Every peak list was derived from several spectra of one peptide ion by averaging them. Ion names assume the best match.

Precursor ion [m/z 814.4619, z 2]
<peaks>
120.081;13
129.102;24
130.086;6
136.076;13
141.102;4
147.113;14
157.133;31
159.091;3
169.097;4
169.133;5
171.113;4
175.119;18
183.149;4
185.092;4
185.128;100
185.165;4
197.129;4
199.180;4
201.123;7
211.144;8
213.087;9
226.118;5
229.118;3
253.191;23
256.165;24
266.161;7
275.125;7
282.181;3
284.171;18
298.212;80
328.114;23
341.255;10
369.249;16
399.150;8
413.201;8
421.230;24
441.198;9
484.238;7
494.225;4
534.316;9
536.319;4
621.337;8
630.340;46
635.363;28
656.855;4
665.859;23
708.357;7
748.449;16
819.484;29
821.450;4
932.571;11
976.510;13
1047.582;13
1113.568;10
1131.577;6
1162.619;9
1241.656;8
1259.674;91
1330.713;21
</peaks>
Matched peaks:
mz,ion
129.102,y1-H2O
130.086,y1-NH3
141.102,int. AP-CO
147.113,y1
157.133,a2
169.097,int. AP
185.092,int. PD-CO
185.128,b2
201.123,int. DI-CO
213.087,int. PD
229.118,int. DI
256.165,int. AIA
266.161,y2-H2O
275.125,int. HH
282.181,int. IAP
284.171,y2
298.212,b3
328.114,int. PDD
341.255,a4
369.249,b4
399.150,int. APDD
421.230,y3
441.198,int. PDDI
534.316,y4
621.337,y11-H2O++
630.340,y11++
635.363,y5
656.855,y12-H2O++
665.859,y12++
748.449,y6
819.484,y7
932.571,y8
1162.619,y10
1241.656,y11-H2O
1259.674,y11
1330.713,y12
First choice: IAIAPDDIAITLHHK
Conf.: 99%
Modifications: none
Theoretical neutral mass: 1626.9093 Da
Backbone bonds with an ion: 12 of 14
From protein: Bifunctional polymyxin resistance protein ArnA (arnA, P77398)
Location: 150-164
Order not shown by the fragments: I1-A2

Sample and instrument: Taxon: Escherichia coli. Fragmentation: HCD.